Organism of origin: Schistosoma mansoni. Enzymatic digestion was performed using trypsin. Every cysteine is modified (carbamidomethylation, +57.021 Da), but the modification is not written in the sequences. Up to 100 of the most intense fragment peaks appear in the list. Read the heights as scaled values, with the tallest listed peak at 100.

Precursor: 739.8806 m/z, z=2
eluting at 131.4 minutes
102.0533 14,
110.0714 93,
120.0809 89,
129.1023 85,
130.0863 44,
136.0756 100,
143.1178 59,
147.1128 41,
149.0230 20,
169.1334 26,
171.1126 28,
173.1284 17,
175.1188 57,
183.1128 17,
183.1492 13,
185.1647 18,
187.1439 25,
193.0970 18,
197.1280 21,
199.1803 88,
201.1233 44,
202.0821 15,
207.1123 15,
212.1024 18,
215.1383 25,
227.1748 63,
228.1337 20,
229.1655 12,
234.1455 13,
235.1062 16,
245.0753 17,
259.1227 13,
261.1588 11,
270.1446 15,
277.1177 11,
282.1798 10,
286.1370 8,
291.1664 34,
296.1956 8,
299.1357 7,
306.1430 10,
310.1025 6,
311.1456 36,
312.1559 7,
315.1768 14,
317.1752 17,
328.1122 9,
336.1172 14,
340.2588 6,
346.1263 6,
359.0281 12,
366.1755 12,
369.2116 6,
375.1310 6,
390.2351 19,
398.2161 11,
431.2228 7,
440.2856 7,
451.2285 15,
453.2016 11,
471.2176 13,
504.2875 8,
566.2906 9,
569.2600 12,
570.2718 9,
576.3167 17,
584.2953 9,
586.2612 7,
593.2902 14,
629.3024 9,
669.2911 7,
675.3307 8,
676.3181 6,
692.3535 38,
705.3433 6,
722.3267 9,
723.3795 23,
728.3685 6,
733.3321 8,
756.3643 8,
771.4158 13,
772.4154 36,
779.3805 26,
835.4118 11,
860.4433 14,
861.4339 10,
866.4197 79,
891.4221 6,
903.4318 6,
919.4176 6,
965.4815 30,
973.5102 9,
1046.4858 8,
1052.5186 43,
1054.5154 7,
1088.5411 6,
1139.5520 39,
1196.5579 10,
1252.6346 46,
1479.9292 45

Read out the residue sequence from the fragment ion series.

From precursor m/z 739.8806 and charge 2+, the neutral mass comes to 1477.747 Da.

The y series goes from the C-terminus, and its starting value is water plus a proton (19.018):
y1 147.1128: +128.0950 = K
y2 234.1455: +87.0327 = S
y3 291.1664: +57.0209 = G
y4 390.2351: +99.0687 = V
y5 576.3167: +186.0816 = W
y6 723.3795: +147.0628 = F
y7 860.4433: +137.0638 = H
y8 973.5102: +113.0669 = L/I
y9 1088.5411: +115.0309 = D
Delta (MH+ - last y): 390.21 = residues not identified by this step

In the b series, reading runs from the N-terminus and begins at a proton (1.007):
b2 171.1126: +170.1053 = perhaps A + V, or G + L/I (order unknown)
b3 228.1337: +57.0211 = G
b? 756.3643: +528.2306 = residues not identified by this step
b? 903.4318: +147.0675 = F

Across the two ladders, b 228.1337 to the complement of y 1088.5411: 163.09 = Y

Sequence with mass gaps: [170.1053]GYDLHFWVGSK. L is written for L/I.

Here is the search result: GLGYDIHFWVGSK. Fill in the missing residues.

The gap of 170.1053 is GL, calculated 170.106.
Total: 1477.735 Da calculated, 1477.747 Da from the precursor.

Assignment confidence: 0.90
Annotated peaks:
y1 147.1128
y2 234.1455
y3 291.1664
y4 390.2351
y5 576.3167
y6 723.3795
y7 860.4433
y8 973.5102
y9 1088.5411
b2 171.1126
b3 228.1337
b7 756.3643
b8 903.4318
y1-18 129.1023
y1-17 130.0863
a2 143.1178
a7 728.3685
GYD internal 336.1172
DIH internal 366.1755
IHF internal 398.2161
IHFW internal 584.2953
imm H 110.0714
imm F 120.0809
imm Y 136.0756